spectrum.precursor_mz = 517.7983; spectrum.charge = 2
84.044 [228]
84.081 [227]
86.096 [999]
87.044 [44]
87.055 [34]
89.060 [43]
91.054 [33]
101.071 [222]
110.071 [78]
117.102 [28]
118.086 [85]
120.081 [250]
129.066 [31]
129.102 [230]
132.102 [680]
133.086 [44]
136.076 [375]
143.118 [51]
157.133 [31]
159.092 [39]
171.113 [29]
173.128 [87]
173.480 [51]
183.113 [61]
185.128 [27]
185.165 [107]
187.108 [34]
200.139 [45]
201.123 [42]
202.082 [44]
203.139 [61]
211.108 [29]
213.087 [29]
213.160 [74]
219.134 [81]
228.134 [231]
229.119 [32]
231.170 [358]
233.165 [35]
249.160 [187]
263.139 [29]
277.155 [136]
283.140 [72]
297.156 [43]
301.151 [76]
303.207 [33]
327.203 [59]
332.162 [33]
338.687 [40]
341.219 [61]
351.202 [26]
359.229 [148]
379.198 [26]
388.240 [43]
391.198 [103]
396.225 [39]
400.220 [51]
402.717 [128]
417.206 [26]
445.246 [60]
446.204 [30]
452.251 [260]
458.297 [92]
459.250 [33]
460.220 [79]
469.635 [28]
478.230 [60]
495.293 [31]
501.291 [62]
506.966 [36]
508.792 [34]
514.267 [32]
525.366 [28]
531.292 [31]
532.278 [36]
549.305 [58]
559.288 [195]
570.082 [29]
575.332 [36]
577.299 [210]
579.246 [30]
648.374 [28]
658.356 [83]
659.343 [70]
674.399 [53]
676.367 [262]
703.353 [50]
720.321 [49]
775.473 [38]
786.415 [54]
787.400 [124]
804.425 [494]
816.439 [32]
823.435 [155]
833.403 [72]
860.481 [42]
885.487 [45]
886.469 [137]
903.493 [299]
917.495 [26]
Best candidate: YLNSVVQVL
Conf.: firm, 99%
Elemental formula: C48H79N11O14 | Calculated monoisotopic mass: 1033.5808 Da | Intensity explained: 64% | Bond coverage: 7 of 8 | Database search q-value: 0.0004 | Taxon: Homo sapiens | Residues whose order the peaks leave open: Y1-L2
Fragment ions:
immonium L/I: 86.10
y1: 132.10
b7: 804.43
immonium Y: 136.08
y2: 231.17
b8: 903.49
b6: 676.37
LN internal: 228.13
immonium Q-NH3: 84.04
immonium Q: 101.07
b5: 577.30
b5-H2O: 559.29
a2: 249.16
y3: 359.23
b8-NH3: 886.47
b2: 277.16
b7-NH3: 787.40
b3: 391.20
y4: 458.30
b6-H2O: 658.36
b4-H2O: 460.22
NSV internal: 301.15
y2-H2O: 213.16
NSV-H2O internal: 283.14
b6-NH3: 659.34
y3-H2O: 341.22
b4: 478.23
VVQ internal: 327.20
a5: 549.31
b7-H2O: 786.42
NSVV internal: 400.22
LN-CO internal: 200.14
b8-H2O: 885.49
NS internal: 202.08
precursor-H2O²⁺: 508.79
SV internal: 187.11
immonium N: 87.06
a6: 648.37

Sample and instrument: Organism of origin: Homo sapiens. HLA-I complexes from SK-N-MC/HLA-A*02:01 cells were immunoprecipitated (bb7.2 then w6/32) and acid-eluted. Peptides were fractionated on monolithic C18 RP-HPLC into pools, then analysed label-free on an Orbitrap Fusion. The sample: run type: fraction series; strain: SK-N-MC expressing HLA-A*02:01; material: cells; health: Ewing sarcoma; treatment: interferon gamma; dose: 100 IU/mL; time: 24 h; extract: HLA class I peptides (bb7.2 immunoprecipitation); fraction: 6. Take into account that no protease digestion was applied to these peptides. Instrument: Orbitrap Fusion; fragmentation: HCD.